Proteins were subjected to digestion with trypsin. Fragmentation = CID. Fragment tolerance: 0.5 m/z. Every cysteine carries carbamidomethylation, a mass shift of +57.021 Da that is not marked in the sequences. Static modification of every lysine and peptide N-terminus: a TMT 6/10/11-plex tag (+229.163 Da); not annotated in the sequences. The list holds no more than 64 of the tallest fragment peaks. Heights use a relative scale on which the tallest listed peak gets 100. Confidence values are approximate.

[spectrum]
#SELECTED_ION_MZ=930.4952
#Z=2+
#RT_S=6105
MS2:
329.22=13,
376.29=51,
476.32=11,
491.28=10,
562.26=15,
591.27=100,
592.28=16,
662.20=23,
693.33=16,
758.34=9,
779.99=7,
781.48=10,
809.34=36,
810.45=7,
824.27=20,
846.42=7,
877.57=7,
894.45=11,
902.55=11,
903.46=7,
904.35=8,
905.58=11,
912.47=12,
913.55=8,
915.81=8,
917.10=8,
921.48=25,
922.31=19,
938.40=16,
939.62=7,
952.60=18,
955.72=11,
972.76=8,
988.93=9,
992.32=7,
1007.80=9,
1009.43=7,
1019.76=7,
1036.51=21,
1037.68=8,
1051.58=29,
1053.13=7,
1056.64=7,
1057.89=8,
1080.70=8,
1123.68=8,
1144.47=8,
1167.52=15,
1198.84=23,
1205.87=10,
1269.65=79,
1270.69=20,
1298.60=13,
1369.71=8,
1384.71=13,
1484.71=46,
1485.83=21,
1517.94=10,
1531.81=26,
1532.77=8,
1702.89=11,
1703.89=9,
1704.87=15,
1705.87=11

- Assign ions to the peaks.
  y(1) +K	376.29
y(2) +D	491.28
y(3) +A	562.26
y(4) +M	693.33
y(5) +M	824.27
y(6) +N	938.40
y(7) +L	1051.58
y(9) +AF	1269.65
y(10) +D	1384.71
y(11) +F	1531.81
b(1) +V	329.22
b(2) +F	476.32
b(3) +D	591.27
b(4) +A	662.20
b(5) +F	809.34
b(7) +LN	1036.51
b(8) +M	1167.52
b(9) +M	1298.60
b(10) +A	1369.71
b(11) +D	1484.71
b(6)-H2O	904.35
a(5)	781.48
a(6)	894.45
precursor-H2O^2+	921.48
b(3) iso1	592.28
b(5) iso1	810.45
b(7) iso1	1037.68
y(9) iso1	1270.69
b(11) iso1	1485.83
y(11) iso1	1532.77

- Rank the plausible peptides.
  {"VFDAFLNMMADK": 0.99}

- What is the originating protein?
  Phosphatidylinositol 4-kinase alpha (PI4KA, P42356), residues 943 to 954.